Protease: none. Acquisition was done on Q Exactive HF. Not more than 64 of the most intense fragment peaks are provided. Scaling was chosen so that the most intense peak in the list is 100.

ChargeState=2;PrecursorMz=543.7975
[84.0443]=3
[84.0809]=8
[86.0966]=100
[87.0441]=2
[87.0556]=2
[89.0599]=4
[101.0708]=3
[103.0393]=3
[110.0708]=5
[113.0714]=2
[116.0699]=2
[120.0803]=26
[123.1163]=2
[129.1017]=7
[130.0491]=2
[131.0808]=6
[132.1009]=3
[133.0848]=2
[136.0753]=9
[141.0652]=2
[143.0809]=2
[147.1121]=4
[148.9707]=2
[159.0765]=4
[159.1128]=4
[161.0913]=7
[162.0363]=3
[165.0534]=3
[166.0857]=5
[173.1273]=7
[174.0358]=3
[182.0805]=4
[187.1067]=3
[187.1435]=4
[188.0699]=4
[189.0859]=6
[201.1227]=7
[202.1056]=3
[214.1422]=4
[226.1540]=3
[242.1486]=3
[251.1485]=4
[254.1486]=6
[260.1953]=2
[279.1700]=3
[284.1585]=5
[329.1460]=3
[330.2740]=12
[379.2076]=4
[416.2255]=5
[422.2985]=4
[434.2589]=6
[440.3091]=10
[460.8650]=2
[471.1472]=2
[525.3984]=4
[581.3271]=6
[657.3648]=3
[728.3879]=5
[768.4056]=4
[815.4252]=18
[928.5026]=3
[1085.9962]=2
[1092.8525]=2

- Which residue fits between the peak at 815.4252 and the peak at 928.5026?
  The separation is 113.0774, consistent with leucine or isoleucine (L/I) at residue mass 113.0841.

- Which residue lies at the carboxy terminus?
  Lysine (K)

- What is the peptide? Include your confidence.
  GTISFFSSLK (prob. 99%)

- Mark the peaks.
  84.0809 → Imm-K-NH3
86.0966 → Imm-L/I
120.0803 → Imm-F
129.1017 → y1-H2O
131.0808 → a2
141.0652 → b2-H2O
147.1121 → y1
159.0765 → b2
173.1273 → IS-CO internal
201.1227 → IS internal
254.1486 → b3-H2O
260.1953 → y2
434.2589 → y4
581.3271 → y5
728.3879 → y6
815.4252 → y7
928.5026 → y8

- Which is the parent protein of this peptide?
  Transmembrane 9 superfamily member 1 (TM9SF1, O15321), residues 585 to 594.

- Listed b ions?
  b2.